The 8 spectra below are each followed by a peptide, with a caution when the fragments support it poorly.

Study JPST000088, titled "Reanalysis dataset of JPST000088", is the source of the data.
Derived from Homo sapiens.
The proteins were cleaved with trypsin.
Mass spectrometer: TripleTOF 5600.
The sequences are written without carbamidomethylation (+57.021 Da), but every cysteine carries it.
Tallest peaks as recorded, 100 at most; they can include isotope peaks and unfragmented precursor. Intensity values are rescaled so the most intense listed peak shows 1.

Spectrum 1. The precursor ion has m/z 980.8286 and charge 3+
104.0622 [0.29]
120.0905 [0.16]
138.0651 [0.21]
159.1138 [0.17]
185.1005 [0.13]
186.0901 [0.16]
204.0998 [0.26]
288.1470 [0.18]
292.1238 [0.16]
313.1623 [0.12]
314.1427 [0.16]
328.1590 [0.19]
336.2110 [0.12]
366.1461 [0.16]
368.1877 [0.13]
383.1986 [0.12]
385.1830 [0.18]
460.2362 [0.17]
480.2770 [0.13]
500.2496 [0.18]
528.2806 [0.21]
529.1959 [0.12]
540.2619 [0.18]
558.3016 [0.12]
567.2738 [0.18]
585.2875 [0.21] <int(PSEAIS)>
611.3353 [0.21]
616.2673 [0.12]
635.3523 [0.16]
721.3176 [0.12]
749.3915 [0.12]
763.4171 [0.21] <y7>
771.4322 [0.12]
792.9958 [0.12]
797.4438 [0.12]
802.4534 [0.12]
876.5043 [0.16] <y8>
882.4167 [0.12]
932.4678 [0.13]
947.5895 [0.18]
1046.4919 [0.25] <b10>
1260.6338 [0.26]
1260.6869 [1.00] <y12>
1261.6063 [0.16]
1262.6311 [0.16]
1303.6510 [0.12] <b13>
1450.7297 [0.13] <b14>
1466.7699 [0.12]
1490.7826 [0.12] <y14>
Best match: SGMALMEVNLLSGFMVPSEAISLSETVK
ID confidence: toss-up
Also possible: nothing close
Precursor neutral mass: 2939.464 Da

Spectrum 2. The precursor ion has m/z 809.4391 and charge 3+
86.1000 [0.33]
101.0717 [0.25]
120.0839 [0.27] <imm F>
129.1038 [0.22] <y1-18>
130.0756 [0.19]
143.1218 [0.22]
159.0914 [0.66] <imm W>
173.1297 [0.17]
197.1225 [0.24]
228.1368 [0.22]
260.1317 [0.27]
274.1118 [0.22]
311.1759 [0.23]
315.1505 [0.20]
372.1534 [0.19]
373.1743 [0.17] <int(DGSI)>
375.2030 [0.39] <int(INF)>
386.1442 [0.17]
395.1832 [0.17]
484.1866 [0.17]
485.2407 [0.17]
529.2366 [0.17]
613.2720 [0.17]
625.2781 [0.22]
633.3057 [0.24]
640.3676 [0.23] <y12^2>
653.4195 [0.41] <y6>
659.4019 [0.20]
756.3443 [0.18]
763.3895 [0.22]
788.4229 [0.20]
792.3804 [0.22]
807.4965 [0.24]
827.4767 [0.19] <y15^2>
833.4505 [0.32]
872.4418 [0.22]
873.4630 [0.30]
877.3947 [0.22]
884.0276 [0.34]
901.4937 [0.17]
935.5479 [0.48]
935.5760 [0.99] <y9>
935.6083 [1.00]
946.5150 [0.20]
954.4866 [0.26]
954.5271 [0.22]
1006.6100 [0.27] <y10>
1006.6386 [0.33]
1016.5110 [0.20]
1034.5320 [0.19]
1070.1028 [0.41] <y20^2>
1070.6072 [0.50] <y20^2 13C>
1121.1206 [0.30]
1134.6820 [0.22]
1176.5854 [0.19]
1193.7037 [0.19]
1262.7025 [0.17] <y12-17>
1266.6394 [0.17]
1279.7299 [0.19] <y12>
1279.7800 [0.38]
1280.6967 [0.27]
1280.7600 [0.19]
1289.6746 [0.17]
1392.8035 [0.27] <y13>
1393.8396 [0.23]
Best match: WTDGSIINFISWAPGKPRPVGK
ID confidence: very likely
Also possible: nothing close
Chemical formula: C114H172N30O29
Mass error: +2.0 ppm
Matched intensity: 30%
Precursor neutral mass: 2425.295 Da

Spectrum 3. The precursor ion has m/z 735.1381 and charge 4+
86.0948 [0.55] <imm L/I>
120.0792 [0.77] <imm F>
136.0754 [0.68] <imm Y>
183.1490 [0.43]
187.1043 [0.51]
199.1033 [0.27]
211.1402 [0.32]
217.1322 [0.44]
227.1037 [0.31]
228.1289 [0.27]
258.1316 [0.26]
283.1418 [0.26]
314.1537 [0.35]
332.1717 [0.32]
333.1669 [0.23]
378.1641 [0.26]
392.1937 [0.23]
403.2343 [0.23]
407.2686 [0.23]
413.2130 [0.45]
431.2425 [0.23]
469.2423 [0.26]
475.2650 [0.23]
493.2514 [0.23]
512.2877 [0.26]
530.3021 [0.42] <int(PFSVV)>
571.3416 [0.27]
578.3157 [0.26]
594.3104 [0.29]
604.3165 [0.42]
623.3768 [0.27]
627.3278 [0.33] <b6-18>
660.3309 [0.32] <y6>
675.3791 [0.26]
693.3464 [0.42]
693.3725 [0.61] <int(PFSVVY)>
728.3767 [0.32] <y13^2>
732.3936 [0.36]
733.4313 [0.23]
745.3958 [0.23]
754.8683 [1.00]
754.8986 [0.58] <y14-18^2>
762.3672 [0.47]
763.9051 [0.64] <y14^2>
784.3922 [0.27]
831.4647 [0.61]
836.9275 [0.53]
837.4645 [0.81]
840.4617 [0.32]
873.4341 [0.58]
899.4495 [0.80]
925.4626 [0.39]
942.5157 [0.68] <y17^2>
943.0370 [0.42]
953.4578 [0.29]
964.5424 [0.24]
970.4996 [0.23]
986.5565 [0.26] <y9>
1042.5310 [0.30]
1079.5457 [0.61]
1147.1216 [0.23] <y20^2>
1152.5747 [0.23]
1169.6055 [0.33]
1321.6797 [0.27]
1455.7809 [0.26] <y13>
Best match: DVPFSVVYFPLFANLNQLGRPASEEK
ID confidence: toss-up
Also possible: nothing close
Precursor neutral mass: 2936.523 Da

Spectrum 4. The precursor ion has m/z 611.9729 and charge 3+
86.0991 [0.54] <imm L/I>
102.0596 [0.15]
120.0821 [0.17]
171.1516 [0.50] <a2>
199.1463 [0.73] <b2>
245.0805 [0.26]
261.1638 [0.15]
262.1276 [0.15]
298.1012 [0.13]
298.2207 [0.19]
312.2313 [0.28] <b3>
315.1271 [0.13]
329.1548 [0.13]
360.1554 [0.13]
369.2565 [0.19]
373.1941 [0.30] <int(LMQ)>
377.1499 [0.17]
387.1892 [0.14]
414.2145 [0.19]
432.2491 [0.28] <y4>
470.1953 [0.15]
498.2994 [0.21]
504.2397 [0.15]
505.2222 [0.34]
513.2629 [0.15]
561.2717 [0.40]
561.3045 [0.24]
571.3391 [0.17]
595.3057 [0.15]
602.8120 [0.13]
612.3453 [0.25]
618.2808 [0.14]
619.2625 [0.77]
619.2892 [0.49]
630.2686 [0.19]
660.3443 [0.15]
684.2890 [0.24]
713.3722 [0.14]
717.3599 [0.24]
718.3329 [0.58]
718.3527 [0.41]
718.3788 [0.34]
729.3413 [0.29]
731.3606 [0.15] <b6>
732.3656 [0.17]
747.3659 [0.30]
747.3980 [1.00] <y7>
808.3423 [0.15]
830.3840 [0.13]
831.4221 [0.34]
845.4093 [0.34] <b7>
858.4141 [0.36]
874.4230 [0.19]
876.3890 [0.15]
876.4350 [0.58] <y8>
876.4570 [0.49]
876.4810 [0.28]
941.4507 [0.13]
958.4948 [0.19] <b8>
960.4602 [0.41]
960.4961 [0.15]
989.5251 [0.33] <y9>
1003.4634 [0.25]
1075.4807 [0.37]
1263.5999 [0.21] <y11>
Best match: VVLMQCNIESVEEGVK
ID confidence: near certain
Also possible: nothing close
Chemical formula: C77H132N20O27S2
Mass error: -2.4 ppm
Matched intensity: 30%
Precursor neutral mass: 1832.897 Da

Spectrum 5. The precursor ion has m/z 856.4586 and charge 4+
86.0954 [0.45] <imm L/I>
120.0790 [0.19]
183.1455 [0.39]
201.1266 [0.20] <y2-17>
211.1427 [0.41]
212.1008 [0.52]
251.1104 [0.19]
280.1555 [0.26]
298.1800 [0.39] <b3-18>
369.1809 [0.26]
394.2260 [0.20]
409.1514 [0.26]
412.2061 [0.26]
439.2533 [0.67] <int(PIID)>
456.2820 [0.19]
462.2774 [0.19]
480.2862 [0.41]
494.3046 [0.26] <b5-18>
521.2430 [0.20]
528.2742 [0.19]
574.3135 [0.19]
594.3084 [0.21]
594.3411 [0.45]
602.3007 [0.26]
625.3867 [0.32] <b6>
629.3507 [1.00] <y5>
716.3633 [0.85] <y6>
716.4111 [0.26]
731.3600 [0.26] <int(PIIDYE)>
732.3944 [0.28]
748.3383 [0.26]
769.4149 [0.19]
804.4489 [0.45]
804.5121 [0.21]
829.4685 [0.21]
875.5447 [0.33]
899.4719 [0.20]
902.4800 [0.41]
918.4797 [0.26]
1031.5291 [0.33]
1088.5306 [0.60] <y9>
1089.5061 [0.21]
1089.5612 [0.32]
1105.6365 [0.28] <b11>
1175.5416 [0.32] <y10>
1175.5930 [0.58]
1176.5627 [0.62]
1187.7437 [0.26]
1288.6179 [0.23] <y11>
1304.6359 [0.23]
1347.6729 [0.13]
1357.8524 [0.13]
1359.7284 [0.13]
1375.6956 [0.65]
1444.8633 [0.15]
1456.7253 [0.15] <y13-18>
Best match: ITTVPLPTAPNIPIIDYEVSISGEWSPWQAK
ID confidence: toss-up
Also possible: nothing close
Precursor neutral mass: 3421.805 Da

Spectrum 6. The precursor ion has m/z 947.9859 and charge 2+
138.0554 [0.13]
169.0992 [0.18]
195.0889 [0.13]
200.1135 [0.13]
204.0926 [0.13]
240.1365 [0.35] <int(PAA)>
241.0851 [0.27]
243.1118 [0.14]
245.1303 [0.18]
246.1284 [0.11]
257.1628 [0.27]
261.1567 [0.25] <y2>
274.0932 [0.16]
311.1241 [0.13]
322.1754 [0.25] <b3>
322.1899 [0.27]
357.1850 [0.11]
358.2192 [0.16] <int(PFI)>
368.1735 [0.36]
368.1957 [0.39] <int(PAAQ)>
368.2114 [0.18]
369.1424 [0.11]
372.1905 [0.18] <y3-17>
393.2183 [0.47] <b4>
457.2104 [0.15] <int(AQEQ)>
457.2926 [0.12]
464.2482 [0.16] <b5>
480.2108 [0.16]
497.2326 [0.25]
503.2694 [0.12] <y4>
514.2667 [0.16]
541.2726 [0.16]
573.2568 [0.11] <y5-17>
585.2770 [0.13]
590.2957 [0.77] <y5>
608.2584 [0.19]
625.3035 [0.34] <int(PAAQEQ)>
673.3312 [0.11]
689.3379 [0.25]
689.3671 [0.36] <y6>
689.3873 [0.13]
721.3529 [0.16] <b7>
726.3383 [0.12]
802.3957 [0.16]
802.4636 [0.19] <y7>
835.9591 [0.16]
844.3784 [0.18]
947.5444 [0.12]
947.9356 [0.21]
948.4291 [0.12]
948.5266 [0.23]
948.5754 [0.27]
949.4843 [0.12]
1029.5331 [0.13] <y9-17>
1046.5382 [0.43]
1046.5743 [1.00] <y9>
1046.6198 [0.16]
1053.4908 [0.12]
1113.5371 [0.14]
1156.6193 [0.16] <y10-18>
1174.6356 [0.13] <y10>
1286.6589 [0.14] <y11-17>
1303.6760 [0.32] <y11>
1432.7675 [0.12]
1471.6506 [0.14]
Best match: (pyro)-QIPAAQEQPFIVSNQNK
ID confidence: near certain
Also possible: nothing close
Chemical formula: C84H131N23O27
Mass error: -0.6 ppm
Matched intensity: 46%
Precursor neutral mass: 1893.957 Da

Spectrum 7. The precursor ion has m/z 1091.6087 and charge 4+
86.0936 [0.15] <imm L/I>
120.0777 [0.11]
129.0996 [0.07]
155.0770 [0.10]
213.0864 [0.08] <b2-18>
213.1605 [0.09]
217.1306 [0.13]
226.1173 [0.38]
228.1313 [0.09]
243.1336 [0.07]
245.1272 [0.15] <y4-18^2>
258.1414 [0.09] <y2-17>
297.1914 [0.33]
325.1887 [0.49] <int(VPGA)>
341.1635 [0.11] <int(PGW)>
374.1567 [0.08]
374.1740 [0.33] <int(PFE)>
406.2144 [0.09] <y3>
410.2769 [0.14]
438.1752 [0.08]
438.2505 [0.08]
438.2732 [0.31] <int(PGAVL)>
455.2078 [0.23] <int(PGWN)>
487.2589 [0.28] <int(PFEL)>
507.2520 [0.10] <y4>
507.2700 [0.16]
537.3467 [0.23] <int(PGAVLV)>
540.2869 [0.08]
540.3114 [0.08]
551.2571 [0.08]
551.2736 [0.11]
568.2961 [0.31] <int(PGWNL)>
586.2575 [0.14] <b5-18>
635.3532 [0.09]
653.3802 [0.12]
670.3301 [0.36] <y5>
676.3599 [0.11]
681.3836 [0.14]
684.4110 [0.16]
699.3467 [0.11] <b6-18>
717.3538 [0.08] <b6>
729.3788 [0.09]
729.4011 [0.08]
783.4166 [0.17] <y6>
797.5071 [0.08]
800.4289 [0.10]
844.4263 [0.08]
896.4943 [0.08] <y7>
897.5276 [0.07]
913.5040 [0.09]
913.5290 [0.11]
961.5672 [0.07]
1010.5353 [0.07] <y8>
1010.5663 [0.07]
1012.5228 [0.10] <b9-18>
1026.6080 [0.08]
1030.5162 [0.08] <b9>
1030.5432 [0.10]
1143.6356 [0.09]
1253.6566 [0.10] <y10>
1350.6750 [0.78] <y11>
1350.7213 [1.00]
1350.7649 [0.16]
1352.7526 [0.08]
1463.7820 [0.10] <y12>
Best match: ETPFELIEALLKYIETLNVPGAVLVFLPGWNLIYTMQK
ID confidence: very likely
Also possible: nothing close
Chemical formula: C209H324N44O55S
Mass error: +9.8 ppm
Matched intensity: 49%
Precursor neutral mass: 4362.406 Da

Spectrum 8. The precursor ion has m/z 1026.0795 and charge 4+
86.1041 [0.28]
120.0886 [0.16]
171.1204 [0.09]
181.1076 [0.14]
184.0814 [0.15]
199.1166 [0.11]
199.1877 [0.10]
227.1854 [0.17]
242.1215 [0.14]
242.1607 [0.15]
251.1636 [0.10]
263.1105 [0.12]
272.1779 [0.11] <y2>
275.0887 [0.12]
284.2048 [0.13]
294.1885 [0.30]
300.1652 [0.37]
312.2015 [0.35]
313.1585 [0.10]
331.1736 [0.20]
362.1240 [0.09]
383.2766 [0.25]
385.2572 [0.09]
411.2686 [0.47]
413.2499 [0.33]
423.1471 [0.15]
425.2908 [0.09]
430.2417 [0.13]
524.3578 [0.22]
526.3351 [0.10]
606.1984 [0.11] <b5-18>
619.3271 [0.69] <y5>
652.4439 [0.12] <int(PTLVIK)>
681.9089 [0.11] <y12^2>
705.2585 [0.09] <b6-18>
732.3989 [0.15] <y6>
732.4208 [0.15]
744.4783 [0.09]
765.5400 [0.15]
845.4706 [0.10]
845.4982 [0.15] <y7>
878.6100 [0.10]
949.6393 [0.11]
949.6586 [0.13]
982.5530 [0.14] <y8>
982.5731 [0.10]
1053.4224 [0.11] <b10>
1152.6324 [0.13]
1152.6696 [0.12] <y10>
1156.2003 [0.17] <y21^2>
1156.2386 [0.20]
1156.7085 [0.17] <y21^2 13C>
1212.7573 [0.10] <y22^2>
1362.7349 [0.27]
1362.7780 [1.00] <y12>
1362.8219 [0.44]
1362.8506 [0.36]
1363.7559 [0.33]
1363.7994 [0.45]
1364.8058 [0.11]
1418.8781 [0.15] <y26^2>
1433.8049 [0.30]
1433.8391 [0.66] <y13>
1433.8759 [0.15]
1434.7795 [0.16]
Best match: FDCNSVSTAAVLLADILPTLVIKLLAPLGLHLLPYSPR
ID confidence: very likely
Also possible: nothing close
Chemical formula: C191H314N46O51S
Mass error: -5.4 ppm
Matched intensity: 31%
Precursor neutral mass: 4100.289 Da